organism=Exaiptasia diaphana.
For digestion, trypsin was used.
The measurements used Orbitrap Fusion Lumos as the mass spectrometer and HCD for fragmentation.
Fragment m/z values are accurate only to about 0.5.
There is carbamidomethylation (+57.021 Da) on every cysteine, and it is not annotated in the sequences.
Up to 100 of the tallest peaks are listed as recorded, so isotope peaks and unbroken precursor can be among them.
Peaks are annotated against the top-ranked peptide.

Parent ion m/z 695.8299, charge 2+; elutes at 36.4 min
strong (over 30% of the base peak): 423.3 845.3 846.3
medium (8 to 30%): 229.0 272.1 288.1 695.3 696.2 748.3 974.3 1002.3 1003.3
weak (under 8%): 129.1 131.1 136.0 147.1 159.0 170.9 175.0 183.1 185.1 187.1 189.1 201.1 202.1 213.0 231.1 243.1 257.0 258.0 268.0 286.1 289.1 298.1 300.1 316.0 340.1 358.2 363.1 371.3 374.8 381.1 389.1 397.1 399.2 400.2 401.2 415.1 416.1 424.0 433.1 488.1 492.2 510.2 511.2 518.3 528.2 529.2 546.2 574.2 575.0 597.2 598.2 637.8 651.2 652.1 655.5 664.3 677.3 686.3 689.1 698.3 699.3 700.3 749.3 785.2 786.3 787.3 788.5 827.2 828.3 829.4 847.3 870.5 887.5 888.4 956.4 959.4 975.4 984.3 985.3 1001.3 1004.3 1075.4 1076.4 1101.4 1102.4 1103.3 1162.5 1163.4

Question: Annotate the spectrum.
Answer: 175.0 (y1); 272.1 (y2); 651.2 (y5); 748.3 (y6); 845.3 (y7); 423.3 (y7 2+); 974.3 (y8); 1075.4 (y9); 1162.5 (y10); 229.0 (b2); 316.0 (b3); 546.2 (b5); 827.2 (y7-H2O); 828.3 (y7-NH3); 956.4 (y8-H2O); 298.1 (b3-H2O); 399.2 (b4-H2O); 528.2 (b5-H2O); 1101.4 (b10-H2O); 201.1 (a2); 288.1 (a3); 136.0 (immonium Y); 400.2 (b4-H2O iso1); 749.3 (y6 iso1); 829.4 (y7-NH3 iso1); 846.3 (y7 iso1); 975.4 (y8 iso1); 1076.4 (y9 iso1)

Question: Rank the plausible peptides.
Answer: IDSTEPPYSEPR (confidence 99%)

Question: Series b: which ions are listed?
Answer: b2, b3 and b5.

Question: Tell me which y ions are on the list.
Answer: y1, y2, y5, y6, y7, y8, y9 and y10.

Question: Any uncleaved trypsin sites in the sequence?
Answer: Zero.

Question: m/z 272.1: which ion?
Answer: The ion at m/z 272.1 is y2, corresponding to the last 2 residues (PR), charge 1+.